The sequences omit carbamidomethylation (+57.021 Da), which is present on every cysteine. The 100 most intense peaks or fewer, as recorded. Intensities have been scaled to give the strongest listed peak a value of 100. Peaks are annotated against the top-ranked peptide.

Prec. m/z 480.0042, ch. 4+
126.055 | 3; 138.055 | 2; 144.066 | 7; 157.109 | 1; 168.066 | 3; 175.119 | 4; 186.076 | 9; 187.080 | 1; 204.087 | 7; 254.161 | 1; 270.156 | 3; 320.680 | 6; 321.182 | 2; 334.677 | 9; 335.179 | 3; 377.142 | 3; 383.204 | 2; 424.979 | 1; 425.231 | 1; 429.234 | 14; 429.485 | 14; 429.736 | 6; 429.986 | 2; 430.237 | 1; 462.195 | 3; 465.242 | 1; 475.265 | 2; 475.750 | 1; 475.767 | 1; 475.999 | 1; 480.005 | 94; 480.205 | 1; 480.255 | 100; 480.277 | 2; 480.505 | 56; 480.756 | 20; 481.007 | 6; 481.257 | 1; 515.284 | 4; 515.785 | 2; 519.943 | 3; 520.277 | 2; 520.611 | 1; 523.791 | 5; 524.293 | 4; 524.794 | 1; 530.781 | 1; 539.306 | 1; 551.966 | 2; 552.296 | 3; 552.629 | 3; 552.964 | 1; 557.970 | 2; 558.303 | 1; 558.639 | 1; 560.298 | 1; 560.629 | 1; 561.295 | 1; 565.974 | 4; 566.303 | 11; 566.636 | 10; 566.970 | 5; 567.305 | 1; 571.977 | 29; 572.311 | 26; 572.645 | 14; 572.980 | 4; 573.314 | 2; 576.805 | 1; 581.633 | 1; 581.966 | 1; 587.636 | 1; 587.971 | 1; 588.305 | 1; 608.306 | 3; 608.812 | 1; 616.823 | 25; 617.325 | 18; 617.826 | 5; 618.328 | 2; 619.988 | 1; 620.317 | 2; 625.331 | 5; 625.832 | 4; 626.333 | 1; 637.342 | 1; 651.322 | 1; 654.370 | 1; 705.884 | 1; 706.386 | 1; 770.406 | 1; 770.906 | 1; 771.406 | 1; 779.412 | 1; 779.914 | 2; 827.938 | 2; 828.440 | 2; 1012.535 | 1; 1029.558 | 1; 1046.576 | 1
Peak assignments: 175.12 -> y1, 654.37 -> y5, 576.81 -> y8++, 625.33 -> y9++, 587.64 -> y13+++, 254.16 -> b2, 383.20 -> b3, 539.31 -> b4, 270.16 -> b4++, 334.68 -> b5++, 581.63 -> b13+++, 157.11 -> y1-H2O, 637.34 -> y5-NH3, 616.82 -> y9-NH3++, 651.32 -> b5-NH3, 475.75 -> prec-NH3++++, 480.01 -> prec++++, 480.26 -> REPP internal, 335.18 -> b5++ iso1, 476.00 -> prec-NH3++++ iso1, 581.97 -> b13+++ iso1, 587.97 -> y13+++ iso1, 588.31 -> y13+++ iso2, 617.33 -> y9-NH3++ iso1, 617.83 -> y9-NH3++ iso2, 618.33 -> y9-NH3++ iso3, 625.83 -> y9++ iso1, 626.33 -> y9++ iso2
Top candidate: RPEREPPPT(+203.08)PPRER
Probability: 70%
Observed mass: 1915.988 Da

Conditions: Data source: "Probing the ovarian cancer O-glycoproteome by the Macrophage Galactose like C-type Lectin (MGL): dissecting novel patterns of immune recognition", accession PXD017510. The sample comes from Homo sapiens. Recorded for this sample: strain: OVCAR-3; material: secretome (conditioned culture medium); genotype: COSMC knockout (SimpleCell); medium: RPMI 1640 with 10% fetal calf serum; health: ovarian cancer; extract: VVA lectin weak affinity chromatography Tn-glycopeptide enrichment. For digestion, trypsin was used. Mass spectrometer Orbitrap Fusion, fragmentation HCD.